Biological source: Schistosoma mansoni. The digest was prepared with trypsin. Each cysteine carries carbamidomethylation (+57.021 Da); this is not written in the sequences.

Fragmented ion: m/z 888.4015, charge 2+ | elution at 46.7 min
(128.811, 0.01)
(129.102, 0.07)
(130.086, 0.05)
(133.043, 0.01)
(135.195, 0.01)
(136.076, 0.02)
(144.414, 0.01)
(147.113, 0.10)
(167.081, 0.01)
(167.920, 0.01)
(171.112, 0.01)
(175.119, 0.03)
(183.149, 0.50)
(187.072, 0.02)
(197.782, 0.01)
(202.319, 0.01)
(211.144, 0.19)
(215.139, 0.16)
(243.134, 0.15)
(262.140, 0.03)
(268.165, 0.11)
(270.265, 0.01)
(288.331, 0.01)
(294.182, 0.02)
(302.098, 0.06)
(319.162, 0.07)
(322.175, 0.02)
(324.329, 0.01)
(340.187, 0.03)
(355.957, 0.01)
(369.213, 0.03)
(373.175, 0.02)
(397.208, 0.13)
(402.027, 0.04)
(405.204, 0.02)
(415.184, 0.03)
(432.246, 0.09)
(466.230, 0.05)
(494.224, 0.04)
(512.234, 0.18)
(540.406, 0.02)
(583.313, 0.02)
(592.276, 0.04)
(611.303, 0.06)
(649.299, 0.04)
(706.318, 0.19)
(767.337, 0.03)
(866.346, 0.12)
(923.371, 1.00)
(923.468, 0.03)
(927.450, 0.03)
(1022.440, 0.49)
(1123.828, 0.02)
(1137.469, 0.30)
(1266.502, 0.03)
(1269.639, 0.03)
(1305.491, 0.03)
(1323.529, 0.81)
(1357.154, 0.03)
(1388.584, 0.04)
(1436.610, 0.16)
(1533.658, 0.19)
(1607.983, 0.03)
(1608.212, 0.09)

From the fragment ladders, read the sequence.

Precursor: m/z 888.4015; charge: 2+; neutral mass: 1774.788 Da.

Starting from water plus a proton (19.018), the y series reads from the C-terminus:
y1 147.113: +128.095 = K
y2 262.140: +115.027 = D
y3 319.162: +57.022 = G
y4 432.246: +113.084 = L/I
y5 592.276: +160.030 = C(+57.02)
y6 649.299: +57.023 = G
y7 706.318: +57.019 = G
y8 866.346: +160.028 = C(+57.02)
y9 923.371: +57.025 = G
y10 1022.440: +99.069 = V
y11 1137.469: +115.029 = D
y12 1266.502: +129.033 = E
y13 1323.529: +57.027 = G
y14 1436.610: +113.081 = L/I
y15 1533.658: +97.048 = P
From the final y ion to the whole peptide (MH+): 242.14 = possibly E + L/I, or K + N (order not shown)

Here is the b series, read from the N-terminus and starting from a proton (1.007):
b2 243.134: +242.127 = possibly E + L/I, or K + N (order not shown)
b3 340.187: +97.053 = P

Partial sequence: [gap 242.127]PLGEDVGCGGCLGDK. Mass does not tell L from I, so L stands for either.

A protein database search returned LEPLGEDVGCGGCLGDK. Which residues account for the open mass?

LE accounts for the 242.127 gap (calc. 242.127).
Calculated mass 1774.787 Da; observed 1774.788 Da.

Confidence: firm
Marked peaks:
y1	147.113
y2	262.140
y3	319.162
y4	432.246
y5	592.276
y6	649.299
y7	706.318
y8	866.346
y9	923.371
y10	1022.440
y11	1137.469
y12	1266.502
y13	1323.529
y14	1436.610
y15	1533.658
y15^2	767.337
b2	243.134
b3	340.187
y1-H2O	129.102
y1-NH3	130.086
b3-H2O	322.175
a2	215.139
int LG	171.112
int PL-CO	183.149
int GE	187.072
int PL	211.144
int PLG	268.165
int GED	302.098
int EPLG	397.208
int LGED	415.184
int PLGED	512.234
int PLGEDV	611.303
imm C(cam)	133.043